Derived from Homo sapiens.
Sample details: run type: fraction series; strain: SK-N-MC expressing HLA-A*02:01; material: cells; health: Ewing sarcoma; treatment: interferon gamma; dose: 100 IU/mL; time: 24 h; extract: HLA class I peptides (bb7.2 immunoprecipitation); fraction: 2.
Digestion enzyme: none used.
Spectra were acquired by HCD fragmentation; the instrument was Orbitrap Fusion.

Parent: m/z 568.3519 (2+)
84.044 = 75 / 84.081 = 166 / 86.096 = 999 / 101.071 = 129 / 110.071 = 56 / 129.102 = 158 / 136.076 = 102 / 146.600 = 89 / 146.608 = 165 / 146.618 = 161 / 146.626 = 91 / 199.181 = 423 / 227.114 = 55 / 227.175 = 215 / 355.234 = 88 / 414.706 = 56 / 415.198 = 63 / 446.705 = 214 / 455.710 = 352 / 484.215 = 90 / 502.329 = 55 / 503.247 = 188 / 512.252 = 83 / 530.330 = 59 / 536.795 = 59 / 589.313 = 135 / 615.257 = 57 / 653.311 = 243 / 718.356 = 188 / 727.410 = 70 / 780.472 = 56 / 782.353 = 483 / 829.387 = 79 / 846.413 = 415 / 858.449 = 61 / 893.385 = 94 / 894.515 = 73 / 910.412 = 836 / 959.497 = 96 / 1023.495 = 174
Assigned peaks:
ion	m/z
y4	530.330
y6 +HL	780.472
y7 +N	894.515
imm. E-H2O	84.044
imm. K-NH3	84.081
imm. L/I	86.096
imm. H	110.071
Candidate: KLNHLLERL (good, 90%)
Mods: none | Molecular formula: C51H90N16O13 | Calculated monoisotopic mass: 1134.6873 Da | Mass error: +1.7 ppm | Source protein: GPI-anchor transamidase component GPAA1 (GPAA1, O43292) | Taxon: Homo sapiens | Neutral mass: 1134.689 Da | Stretches of unproven order: K1-L2, H4-L5, L6-L9
Looks chimeric with: ILQESRMM[Oxidation]I (2+, m/z 568.79): b2 227.175, b3 355.234, y5 653.311, b6 727.410, y6 782.353, b7 858.449, y7 910.412, y8 1023.495